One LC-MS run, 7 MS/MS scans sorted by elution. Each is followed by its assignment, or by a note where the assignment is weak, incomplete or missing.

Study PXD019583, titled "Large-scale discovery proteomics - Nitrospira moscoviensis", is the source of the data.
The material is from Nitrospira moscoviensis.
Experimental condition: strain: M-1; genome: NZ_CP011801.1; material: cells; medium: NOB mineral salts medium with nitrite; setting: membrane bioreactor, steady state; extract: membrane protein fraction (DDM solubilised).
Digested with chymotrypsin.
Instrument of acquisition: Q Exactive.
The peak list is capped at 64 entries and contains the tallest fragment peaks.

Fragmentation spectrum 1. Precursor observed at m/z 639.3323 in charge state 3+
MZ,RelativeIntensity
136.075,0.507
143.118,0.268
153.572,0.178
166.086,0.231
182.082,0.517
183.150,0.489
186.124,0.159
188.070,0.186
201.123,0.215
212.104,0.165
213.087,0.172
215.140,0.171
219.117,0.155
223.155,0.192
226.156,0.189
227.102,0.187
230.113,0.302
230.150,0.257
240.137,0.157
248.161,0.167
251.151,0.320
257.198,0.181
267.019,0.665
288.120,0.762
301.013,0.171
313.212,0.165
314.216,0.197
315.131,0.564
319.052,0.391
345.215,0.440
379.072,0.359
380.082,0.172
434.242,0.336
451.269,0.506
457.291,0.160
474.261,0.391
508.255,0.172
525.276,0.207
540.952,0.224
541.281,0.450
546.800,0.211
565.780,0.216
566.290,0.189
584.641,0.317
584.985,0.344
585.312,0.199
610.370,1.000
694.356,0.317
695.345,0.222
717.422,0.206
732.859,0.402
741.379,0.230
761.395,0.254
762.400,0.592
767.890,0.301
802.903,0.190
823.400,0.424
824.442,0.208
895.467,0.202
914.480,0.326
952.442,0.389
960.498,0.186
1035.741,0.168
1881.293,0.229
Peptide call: AGPRRPVTQEEQDRIY picked at isotope +1, 0.90
Stretches of unproven order: A1-Q9, R14-I15
Matched peaks: {"136.08": "imm. Y", "182.08": "y1", "434.24": "y3-NH3", "451.27": "y3", "546.80": "b10(2+)", "566.29": "y4", "694.36": "y5", "717.42": "b7-NH3", "732.86": "b13(2+)", "823.40": "y6", "952.44": "y7"}

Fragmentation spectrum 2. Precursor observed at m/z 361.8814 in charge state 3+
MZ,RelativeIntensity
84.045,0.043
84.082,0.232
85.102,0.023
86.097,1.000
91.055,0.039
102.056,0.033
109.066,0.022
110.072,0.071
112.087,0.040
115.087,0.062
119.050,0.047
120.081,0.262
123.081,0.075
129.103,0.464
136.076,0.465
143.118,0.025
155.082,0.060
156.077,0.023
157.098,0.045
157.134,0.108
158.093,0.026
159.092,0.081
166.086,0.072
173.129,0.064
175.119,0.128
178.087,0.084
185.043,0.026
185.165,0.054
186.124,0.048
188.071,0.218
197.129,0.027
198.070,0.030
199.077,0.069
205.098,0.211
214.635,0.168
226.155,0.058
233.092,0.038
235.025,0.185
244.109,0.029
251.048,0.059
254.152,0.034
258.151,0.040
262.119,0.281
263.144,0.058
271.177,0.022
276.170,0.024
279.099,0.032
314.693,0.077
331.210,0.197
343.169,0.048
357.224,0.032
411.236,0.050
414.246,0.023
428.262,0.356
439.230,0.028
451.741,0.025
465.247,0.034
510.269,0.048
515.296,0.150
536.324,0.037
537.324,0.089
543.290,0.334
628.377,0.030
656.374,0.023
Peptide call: SLRGEIPGVR, 0.99
Precursor mass error: +2.5 ppm | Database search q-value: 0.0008 | Stretches of unproven order: S1-R3, G8-V9
Matched peaks: {"84.05": "imm. E-H2O", "86.10": "imm. L/I", "102.06": "imm. E", "112.09": "imm. R-NH3", "158.09": "y1-NH3", "173.13": "a2", "175.12": "y1", "214.64": "y4(2+)", "254.15": "PGV internal", "263.14": "b5-H2O(2+)", "271.18": "y5(2+)", "331.21": "y3", "357.22": "b3", "411.24": "y4-NH3", "414.25": "b4", "428.26": "y4", "515.30": "a5", "543.29": "b5", "628.38": "a6", "656.37": "b6"}

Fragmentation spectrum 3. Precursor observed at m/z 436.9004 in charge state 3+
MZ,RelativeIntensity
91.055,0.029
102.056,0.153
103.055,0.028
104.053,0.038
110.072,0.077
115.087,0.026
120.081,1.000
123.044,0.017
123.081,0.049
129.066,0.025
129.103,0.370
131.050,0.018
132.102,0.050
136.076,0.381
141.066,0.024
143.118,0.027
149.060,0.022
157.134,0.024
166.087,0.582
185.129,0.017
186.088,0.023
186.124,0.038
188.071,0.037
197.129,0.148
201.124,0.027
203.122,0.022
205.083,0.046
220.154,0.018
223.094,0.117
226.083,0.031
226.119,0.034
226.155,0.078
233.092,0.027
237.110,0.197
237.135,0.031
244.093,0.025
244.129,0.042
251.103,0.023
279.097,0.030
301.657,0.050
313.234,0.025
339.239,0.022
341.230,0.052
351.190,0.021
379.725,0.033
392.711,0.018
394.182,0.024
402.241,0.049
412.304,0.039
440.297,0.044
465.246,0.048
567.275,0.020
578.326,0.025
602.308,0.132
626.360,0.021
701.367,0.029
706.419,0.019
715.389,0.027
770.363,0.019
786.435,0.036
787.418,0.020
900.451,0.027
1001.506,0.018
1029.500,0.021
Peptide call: MRKADIANEIF picked at isotope +1, 0.98
Stretches of unproven order: M1-D5, N8-E9
Matched peaks: {"102.06": "imm. E", "104.05": "imm. M", "120.08": "imm. F", "166.09": "y1", "301.66": "b5(2+)", "602.31": "b5", "715.39": "b6", "786.44": "b7", "1029.50": "b9"}

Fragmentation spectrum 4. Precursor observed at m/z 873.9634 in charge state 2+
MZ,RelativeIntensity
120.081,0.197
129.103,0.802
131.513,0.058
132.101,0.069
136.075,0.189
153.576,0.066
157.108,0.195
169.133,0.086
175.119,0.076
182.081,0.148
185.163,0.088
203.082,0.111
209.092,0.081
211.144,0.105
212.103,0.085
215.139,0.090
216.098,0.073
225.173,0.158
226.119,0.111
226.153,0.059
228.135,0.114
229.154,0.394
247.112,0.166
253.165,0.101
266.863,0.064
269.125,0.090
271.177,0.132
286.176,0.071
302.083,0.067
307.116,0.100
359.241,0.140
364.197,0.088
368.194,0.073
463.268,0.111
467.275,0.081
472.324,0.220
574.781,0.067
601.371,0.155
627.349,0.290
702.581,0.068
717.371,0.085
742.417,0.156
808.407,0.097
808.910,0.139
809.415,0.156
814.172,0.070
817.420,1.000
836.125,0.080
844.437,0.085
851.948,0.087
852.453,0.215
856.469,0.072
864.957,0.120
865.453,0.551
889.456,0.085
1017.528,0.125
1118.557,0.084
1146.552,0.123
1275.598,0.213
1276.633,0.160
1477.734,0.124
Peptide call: RLMGGTTTAQEEIARL, 0.99
Precursor mass error: +1.6 ppm | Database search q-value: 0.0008 | Stretches of unproven order: R1-L2, M3-T7, T8-A9, A14-R15
Matched peaks: {"132.10": "y1", "216.10": "GGT internal", "253.17": "b2-NH3", "271.18": "y2-NH3", "359.24": "y3", "472.32": "y4", "601.37": "y5", "717.37": "b7", "808.41": "b15(2+)", "808.91": "b15(2+) 13C", "809.42": "b15(2+) 13C2", "864.96": "prec-H2O(2+)", "865.45": "prec-NH3(2+)", "889.46": "b9", "1017.53": "b10", "1118.56": "a11", "1146.55": "b11", "1275.60": "b12", "1477.73": "y14"}

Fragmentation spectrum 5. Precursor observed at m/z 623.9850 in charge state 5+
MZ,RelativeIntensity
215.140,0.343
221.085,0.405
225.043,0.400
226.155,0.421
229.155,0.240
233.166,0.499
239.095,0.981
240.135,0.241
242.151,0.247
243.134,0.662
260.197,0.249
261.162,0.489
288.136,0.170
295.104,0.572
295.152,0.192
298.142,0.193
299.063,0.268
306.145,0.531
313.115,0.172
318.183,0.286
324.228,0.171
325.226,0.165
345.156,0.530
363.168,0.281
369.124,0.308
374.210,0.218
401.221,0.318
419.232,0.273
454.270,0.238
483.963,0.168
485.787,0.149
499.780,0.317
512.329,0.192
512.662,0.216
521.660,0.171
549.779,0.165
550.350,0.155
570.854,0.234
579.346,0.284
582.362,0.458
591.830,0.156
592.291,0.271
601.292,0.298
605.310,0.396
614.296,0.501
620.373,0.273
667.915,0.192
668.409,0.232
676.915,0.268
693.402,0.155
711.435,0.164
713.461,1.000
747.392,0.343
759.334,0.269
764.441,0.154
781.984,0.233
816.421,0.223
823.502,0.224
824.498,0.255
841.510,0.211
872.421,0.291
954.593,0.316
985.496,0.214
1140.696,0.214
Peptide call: GIPVRTVGPGPHLKIPLIESVLQPKVEKL picked at isotope +1, 0.60
Matched peaks: {"260.20": "y2", "570.85": "y10(2+)", "620.37": "prec-NH3(5+)", "713.46": "y6", "823.50": "y7-H2O", "824.50": "y7-NH3", "841.51": "y7", "954.59": "y8", "1140.70": "y10"}

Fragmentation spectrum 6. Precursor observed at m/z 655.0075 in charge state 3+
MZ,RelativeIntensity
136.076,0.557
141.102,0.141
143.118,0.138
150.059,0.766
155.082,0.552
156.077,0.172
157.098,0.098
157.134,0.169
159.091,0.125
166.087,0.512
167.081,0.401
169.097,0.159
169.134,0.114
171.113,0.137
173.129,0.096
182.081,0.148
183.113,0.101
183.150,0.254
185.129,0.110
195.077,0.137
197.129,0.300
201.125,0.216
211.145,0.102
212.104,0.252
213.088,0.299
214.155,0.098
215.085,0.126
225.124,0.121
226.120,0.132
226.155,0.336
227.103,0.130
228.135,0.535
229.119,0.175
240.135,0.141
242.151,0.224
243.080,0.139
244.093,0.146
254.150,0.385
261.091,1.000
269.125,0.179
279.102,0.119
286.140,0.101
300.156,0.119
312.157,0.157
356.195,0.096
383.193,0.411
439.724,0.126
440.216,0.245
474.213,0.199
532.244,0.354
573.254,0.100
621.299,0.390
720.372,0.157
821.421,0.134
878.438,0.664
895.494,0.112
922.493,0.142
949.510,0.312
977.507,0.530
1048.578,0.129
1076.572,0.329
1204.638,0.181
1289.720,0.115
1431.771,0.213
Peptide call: FRTTDVTGVVQLNPGVEM, 0.99
Precursor mass error: +6.4 ppm | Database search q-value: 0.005 | Stretches of unproven order: F1-D5, L12-N13, P14-V16
Matched peaks: {"150.06": "y1", "254.15": "PGV internal", "261.09": "y2-H2O", "269.13": "NPG internal", "279.10": "y2", "286.14": "GVE internal", "356.20": "QLN internal", "383.19": "PGVE internal", "439.72": "b8(2+)", "532.24": "y5", "621.30": "b5", "720.37": "b6", "821.42": "b7", "878.44": "b8", "949.51": "a9", "977.51": "b9", "1048.58": "a10", "1076.57": "b10", "1204.64": "b11", "1431.77": "b13"}

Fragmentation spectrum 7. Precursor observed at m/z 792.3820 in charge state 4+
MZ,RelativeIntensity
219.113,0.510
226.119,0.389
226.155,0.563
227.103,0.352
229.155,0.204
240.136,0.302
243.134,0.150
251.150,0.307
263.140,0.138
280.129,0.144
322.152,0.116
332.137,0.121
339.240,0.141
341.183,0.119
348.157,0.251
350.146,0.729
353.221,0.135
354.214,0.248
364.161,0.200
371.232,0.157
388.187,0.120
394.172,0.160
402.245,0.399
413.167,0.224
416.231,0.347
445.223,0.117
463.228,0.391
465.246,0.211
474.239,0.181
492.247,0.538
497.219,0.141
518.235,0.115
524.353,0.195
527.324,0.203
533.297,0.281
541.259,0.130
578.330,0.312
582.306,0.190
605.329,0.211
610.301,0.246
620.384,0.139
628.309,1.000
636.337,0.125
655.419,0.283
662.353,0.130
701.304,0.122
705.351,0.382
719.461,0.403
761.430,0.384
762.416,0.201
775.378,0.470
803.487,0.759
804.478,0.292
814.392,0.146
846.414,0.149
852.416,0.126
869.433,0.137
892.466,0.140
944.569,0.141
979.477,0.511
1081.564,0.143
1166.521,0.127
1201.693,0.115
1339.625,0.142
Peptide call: SFKEIGVMPEHPGPPPENNQGFFPDHLF picked at isotope +2, 0.85
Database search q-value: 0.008 | Stretches of unproven order: S1-E4, P9-G13, P14-Q20, G21-F22, P24-D25, H26-F28
Matched peaks: {"350.15": "PDH internal", "353.22": "KEI-H2O internal", "364.16": "PEH internal", "371.23": "KEI internal", "388.19": "y6(2+)", "416.23": "y3", "474.24": "b4-H2O", "492.25": "b4", "497.22": "FPDH internal", "518.24": "PEHPG internal", "605.33": "b5", "610.30": "y5-H2O", "628.31": "y5", "662.35": "b6", "705.35": "b13(2+)", "761.43": "b7", "775.38": "y6", "846.41": "b23(3+)", "892.47": "b8", "979.48": "y8"}